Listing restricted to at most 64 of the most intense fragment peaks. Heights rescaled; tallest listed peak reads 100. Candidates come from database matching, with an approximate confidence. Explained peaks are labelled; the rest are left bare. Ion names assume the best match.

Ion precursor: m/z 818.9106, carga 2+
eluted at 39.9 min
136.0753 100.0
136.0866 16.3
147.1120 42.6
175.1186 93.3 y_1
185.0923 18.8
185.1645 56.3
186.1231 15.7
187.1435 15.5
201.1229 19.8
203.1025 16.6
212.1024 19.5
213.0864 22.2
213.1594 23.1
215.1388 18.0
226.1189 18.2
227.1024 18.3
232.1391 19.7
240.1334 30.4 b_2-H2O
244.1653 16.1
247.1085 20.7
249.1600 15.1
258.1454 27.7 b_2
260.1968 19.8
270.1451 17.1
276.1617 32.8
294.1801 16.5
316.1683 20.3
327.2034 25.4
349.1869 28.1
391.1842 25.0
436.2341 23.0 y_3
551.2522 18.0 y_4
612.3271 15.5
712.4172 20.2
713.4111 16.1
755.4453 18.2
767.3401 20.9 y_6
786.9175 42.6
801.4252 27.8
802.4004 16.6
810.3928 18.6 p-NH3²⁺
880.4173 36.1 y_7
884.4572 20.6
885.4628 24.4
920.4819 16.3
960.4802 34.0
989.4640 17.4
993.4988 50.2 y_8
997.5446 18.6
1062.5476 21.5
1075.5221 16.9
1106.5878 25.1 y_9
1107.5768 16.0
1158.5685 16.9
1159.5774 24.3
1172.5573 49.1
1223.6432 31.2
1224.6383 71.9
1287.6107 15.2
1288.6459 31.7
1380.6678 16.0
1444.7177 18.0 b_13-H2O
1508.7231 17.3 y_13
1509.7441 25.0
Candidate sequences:
1) KEASDIILTDDNFR - near certain, 99%
PTMs: none
Molecular formula: C70H113N19O26
Precursor mass error: -2.3 ppm
Bond coverage: 9 of 13
Measured neutral mass: 1635.807 Da
Specificity: one end was not made by the enzyme
Order not fixed by the main ion series: A3-D5, T9-D10, N12-F13

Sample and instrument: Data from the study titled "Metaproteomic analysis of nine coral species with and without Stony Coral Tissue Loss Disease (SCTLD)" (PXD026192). Recorded for this sample: organism: Meandrina meandrites; material: coral nubbin (tissue with skeleton). Protein cleavage by trypsin. Data were collected on Orbitrap Fusion Lumos.